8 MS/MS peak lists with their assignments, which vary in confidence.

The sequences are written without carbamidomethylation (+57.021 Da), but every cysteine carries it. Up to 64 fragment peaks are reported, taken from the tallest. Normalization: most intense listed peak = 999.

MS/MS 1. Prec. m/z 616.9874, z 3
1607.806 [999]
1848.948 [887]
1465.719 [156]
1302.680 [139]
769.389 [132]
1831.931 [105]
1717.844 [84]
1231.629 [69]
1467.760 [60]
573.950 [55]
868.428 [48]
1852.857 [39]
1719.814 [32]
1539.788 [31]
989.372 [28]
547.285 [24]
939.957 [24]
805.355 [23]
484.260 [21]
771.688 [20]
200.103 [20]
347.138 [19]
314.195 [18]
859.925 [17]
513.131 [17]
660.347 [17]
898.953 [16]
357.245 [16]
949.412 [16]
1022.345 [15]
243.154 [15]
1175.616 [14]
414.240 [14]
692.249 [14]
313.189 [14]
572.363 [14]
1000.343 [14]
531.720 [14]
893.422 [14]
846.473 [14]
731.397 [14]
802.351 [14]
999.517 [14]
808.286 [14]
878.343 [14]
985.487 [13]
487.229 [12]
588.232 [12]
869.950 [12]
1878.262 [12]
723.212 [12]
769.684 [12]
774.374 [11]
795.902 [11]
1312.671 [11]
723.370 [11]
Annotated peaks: 200.103 [internal QA] | 313.189 [b3] | 414.240 [y3-NH3] | 547.285 [b5] | 795.902 [y14-NH3++] | 859.925 [y15-NH3++] | 868.428 [y15++] | 1231.629 [y10] | 1302.680 [y11] | 1465.719 [y12] | 1607.806 [y14] | 1717.844 [y15-H2O] | 1848.948 [precursor]
Putative peptide: LQAAYAGDK[hydroxyisobutyryl]ADDIQKR
Assignment confidence: 30%
Next best: LQAAYAGDKADDIQK[hydroxyisobutyryl]R (5%)
The doubt is over which residue is modified.

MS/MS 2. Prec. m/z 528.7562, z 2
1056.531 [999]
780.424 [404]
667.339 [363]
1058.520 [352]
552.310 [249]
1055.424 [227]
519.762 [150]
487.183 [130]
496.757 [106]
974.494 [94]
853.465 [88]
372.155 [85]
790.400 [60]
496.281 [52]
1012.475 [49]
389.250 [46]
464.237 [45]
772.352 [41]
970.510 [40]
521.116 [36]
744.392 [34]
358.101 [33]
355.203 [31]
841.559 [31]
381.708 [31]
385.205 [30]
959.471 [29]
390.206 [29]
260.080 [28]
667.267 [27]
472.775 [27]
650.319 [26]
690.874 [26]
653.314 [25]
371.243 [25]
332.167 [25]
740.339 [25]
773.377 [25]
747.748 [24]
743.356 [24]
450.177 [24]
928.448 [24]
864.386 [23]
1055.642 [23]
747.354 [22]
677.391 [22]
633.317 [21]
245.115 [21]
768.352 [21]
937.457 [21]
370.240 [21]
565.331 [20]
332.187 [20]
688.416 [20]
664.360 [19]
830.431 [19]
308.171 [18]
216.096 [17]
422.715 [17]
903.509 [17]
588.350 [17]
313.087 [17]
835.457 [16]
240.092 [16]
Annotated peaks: 371.243 [y2-H2O] | 372.155 [b3-H2O] | 381.708 [y5-H2O++] | 389.250 [y2] | 464.237 [y6++] | 487.183 [b4-H2O] | 496.757 [precursor-CH4SO++] | 552.310 [y3] | 650.319 [y4-NH3] | 667.339 [y4] | 780.424 [y5] | 864.386 [b6-H2O]
Putative peptide: EM[Oxidation]LDYK[hydroxyisobutyryl]R
Assignment confidence: 90%
Mods: oxidation on M2 and hydroxyisobutyrylation on K6
Bonds covered: 5 of 6
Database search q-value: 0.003
Order not fixed by the main ion series: K6-R7

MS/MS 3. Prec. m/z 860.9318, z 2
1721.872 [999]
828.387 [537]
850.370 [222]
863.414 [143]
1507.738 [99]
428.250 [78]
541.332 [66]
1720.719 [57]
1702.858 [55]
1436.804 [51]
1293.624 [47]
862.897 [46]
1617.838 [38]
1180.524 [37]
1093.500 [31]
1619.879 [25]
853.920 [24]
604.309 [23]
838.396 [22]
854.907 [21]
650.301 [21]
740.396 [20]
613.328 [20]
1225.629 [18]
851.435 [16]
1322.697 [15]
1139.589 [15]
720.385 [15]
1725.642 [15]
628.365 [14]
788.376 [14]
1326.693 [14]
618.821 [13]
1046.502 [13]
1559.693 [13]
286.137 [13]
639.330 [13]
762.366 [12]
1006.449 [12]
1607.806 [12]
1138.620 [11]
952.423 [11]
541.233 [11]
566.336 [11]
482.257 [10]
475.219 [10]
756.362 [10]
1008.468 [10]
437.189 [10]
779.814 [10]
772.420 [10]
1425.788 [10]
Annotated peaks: 428.250 [b3] | 475.219 [y7++] | 541.332 [b4] | 628.365 [b5] | 772.420 [b7] | 1006.449 [y8] | 1093.500 [y9] | 1180.524 [y10] | 1293.624 [y11] | 1507.738 [y12]
Putative peptide: NVK[hydroxyisobutyryl]LSSGYYDFSVR
Assignment confidence: 40%

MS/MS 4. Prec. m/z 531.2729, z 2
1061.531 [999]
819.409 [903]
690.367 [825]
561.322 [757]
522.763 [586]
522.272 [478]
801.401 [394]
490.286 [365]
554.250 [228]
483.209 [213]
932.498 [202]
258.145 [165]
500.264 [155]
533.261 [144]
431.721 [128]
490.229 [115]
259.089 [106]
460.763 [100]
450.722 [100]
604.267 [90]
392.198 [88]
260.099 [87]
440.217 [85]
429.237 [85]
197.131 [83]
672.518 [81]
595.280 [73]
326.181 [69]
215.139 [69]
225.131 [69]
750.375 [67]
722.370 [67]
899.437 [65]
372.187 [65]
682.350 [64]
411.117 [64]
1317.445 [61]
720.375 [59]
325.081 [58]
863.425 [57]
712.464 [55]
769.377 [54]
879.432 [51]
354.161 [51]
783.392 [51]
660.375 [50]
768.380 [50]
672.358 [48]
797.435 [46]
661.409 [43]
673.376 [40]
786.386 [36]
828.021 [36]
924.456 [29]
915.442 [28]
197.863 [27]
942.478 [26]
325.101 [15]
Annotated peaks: 215.139 [a2] | 258.145 [y2-H2O] | 354.161 [b3-H2O] | 483.209 [b4-H2O] | 490.286 [y3] | 522.272 [precursor-H2O++] | 522.763 [precursor-NH3++] | 554.250 [b5-H2O] | 561.322 [y4] | 672.358 [y5-H2O] | 690.367 [y5] | 768.380 [b6-H2O] | 786.386 [b6] | 801.401 [y6-H2O] | 819.409 [y6] | 915.442 [b7] | 932.498 [y7] | 1061.531 [precursor]
Putative peptide: ELEEAK[hydroxyisobutyryl]EK
Assignment confidence: 90%
Mods: hydroxyisobutyrylation on K6
Bonds covered: 7 of 7
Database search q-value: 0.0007
Order not fixed by the main ion series: none

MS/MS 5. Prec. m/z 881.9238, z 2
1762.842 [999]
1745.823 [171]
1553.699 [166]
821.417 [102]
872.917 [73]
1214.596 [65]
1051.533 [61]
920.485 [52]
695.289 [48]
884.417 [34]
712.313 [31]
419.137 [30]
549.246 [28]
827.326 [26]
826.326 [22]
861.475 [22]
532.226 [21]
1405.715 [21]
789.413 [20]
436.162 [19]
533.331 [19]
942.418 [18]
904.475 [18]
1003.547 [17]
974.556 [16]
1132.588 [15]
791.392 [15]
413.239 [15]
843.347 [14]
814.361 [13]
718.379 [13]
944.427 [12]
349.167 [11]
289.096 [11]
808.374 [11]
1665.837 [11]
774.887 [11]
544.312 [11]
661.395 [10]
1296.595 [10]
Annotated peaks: 289.096 [b2] | 419.137 [b3-NH3] | 436.162 [b3] | 532.226 [b4-NH3] | 533.331 [y4] | 549.246 [b4] | 661.395 [y5] | 695.289 [b5-NH3] | 712.313 [b5] | 821.417 [y6] | 826.326 [b6-NH3] | 843.347 [b6] | 872.917 [precursor-H2O++] | 920.485 [y7] | 942.418 [b7] | 1051.533 [y8] | 1214.596 [y9]
Putative peptide: QCFLYMVCQTAK[hydroxyisobutyryl]K
Assignment confidence: 85%
Mods: hydroxyisobutyrylation on K12
Bonds covered: 8 of 12
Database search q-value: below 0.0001
Order not fixed by the main ion series: Q1-C2, T10-K13

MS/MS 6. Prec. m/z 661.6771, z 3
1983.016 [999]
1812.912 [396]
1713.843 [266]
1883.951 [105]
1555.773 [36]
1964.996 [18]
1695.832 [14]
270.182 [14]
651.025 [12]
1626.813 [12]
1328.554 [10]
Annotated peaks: 270.182 [b3] | 1555.773 [y13] | 1626.813 [y14] | 1695.832 [y15-H2O] | 1713.843 [y15] | 1812.912 [y16] | 1883.951 [y17] | 1983.016 [precursor]
Putative peptide: VAVSAK[hydroxyisobutyryl]LHGSGDLEAWEK
Assignment confidence: 35%

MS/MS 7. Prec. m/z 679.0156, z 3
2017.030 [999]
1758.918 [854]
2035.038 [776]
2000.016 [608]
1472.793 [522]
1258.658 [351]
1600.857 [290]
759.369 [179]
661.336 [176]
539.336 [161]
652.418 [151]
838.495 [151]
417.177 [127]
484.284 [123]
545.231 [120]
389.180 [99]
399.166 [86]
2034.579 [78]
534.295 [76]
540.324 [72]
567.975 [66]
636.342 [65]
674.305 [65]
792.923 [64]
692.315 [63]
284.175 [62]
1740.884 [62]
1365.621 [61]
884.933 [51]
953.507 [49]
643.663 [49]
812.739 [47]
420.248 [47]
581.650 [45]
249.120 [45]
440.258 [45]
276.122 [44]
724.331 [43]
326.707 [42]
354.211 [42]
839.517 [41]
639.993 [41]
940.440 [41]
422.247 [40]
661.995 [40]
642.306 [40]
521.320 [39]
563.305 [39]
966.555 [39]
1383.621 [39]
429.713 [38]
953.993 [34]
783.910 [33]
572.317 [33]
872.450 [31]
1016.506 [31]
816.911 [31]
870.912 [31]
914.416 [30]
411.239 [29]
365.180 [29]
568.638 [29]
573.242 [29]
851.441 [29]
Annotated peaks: 249.120 [a2] | 284.175 [y2] | 326.707 [y6++] | 411.239 [y7-NH3++] | 417.177 [b4-H2O] | 440.258 [y4] | 539.336 [y5] | 545.231 [b5-H2O] | 567.975 [y13+++] | 652.418 [y6] | 692.315 [b10++] | 759.369 [b6-H2O] | 838.495 [y7] | 851.441 [y13++] | 940.440 [b7] | 953.507 [y15++] | 966.555 [y8] | 1258.658 [y10] | 1365.621 [b10-H2O] | 1383.621 [b10] | 1472.793 [y11] | 1600.857 [y12] | 1740.884 [y14-H2O] | 1758.918 [y14] | 2035.038 [precursor]
Putative peptide: EFGTQK[hydroxyisobutyryl]YEQWIVGVHK
Assignment confidence: 90%
Mods: hydroxyisobutyrylation on K6
Bonds covered: 13 of 15
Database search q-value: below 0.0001
Order not fixed by the main ion series: G13-V14, H15-K16

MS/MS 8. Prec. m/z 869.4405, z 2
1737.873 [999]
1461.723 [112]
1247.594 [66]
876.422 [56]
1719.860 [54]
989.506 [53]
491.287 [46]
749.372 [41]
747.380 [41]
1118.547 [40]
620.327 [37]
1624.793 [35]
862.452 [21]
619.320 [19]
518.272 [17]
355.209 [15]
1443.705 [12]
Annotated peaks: 355.209 [y3] | 491.287 [b3] | 518.272 [y4] | 619.320 [y5] | 620.327 [b4] | 747.380 [y6] | 749.372 [b5] | 862.452 [b6] | 876.422 [y7] | 989.506 [y8] | 1118.547 [y9] | 1247.594 [y10] | 1443.705 [y11-H2O] | 1461.723 [y11] | 1624.793 [y12] | 1737.873 [precursor]
Putative peptide: LYK[hydroxyisobutyryl]EELEQTYHAK
Assignment confidence: 90%
Mods: hydroxyisobutyrylation on K3
Bonds covered: 10 of 12
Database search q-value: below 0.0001
Order not fixed by the main ion series: H11-K13

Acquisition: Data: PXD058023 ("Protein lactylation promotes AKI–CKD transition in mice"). This one is from Mus musculus. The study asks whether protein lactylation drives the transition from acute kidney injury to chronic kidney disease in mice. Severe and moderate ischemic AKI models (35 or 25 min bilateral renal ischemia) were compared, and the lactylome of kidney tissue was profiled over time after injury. The protease used was trypsin. Recorded on timsTOF Pro. Processing: isotope clusters collapsed and converted to charge 1; other peaks left as measured.